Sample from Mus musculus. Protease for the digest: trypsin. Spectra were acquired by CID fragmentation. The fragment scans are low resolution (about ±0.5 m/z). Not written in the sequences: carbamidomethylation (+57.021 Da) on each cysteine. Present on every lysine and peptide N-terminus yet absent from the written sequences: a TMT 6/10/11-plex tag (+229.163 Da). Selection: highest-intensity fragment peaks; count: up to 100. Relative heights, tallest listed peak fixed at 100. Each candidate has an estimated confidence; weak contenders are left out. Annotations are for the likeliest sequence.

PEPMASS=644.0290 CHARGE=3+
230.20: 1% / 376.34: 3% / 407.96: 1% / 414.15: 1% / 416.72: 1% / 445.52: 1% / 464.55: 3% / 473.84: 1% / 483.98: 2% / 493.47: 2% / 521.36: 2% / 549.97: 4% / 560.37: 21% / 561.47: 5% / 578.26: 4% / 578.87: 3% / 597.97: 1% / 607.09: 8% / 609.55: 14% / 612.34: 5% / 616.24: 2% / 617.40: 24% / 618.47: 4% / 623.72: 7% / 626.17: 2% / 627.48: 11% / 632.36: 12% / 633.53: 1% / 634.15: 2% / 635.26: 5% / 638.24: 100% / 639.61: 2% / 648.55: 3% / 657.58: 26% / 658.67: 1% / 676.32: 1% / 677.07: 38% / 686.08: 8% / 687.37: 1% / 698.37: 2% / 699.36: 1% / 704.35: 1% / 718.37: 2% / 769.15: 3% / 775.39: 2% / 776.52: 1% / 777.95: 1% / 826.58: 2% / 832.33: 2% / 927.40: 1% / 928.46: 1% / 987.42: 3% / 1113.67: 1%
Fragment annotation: 376.34 = y1; 464.55 = b9(2+); 521.36 = b11(2+); 549.97 = b12(2+); 560.37 = y3; 561.47 = y3 13C; 578.26 = b13(2+); 607.09 = b14(2+); 609.55 = b5-H2O; 617.40 = y4; 618.47 = y4 13C; 627.48 = b5; 638.24 = prec-H2O(3+); 648.55 = b15-H2O(2+); 657.58 = b15(2+); 677.07 = b16-H2O(2+); 686.08 = b16(2+); 718.37 = y5; 769.15 = b18-H2O(2+); 775.39 = y6; 776.52 = y6 13C; 826.58 = b8
Candidate: VAAGVAGATGGGGGTGPSK 0.99
Monoisotopic mass: 1929.0685 Da
Mass error: -1.7 ppm
Share of listed intensity explained: 81%
Cleavages seen: 10 of 18
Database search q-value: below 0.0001
Precursor neutral mass: 1929.065 Da